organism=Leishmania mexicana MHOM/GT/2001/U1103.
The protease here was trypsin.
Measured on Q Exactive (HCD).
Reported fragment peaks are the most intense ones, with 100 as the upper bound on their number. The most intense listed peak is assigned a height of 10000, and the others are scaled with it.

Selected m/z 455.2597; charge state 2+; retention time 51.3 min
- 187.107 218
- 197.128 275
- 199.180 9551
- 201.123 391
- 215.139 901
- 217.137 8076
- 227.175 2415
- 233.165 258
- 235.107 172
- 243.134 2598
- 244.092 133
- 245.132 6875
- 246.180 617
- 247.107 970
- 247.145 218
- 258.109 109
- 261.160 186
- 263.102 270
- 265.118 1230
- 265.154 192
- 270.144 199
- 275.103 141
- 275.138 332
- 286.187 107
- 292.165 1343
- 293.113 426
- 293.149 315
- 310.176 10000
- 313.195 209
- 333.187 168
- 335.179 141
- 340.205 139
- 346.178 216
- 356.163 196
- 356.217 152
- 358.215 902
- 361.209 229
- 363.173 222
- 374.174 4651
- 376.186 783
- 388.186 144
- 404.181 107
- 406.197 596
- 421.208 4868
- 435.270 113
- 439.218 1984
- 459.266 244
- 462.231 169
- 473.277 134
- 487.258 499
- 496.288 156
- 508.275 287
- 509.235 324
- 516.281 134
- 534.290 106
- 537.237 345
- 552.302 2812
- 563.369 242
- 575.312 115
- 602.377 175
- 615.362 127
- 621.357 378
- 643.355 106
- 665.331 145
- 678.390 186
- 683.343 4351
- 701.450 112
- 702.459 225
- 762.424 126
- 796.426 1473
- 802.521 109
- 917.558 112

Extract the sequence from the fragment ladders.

The precursor is at m/z 455.2597, its charge is 2+, and its neutral mass is 908.505 Da.

y ions read from the C-terminal end; the starting point is water plus a proton (19.018):
y2 310.176: +291.158 = possibly K + Y (order not shown)
y3 439.218: +129.042 = E
y4 552.302: +113.084 = L/I
y5 683.343: +131.041 = M
y6 796.426: +113.083 = L/I
Interval from the last y ion to the full peptide (MH+): 113.09 = L/I

Reading from the N-terminal end, the b series starts at a proton (1.007):
b2 227.175: +226.168 = tentatively L/I + L/I
b3 358.215: +131.040 = M

These steps get as far as LLMLE[291.158], leaving the gaps open. Leu and Ile weigh the same, so both are written L.

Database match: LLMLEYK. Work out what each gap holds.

YK weighs 291.158, for the gap of 291.158.
Whole peptide: calculated 908.504 Da, measured 908.505.

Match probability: 99%
Peak assignments: a(2) (199.180), internal LE-CO (215.139), internal LM-CO (217.137), b(2) (227.175), internal LE (243.134), internal LM (245.132), internal EY-CO (265.118), internal EY-H2O (275.103), y(2)-H2O (292.165), internal EY (293.113), y(2)-NH3 (293.149), y(2) (310.176), b(3)-H2O (340.205), internal MLE-H2O (356.163), b(3) (358.215), internal MLE (374.174), internal LEY-H2O (388.186), internal LEY (406.197), y(3)-H2O (421.208), y(3) (439.218), internal LMLE (487.258), y(4)-H2O (534.290), internal MLEY (537.237), y(4) (552.302), y(5)-H2O (665.331), y(5) (683.343), y(6) (796.426)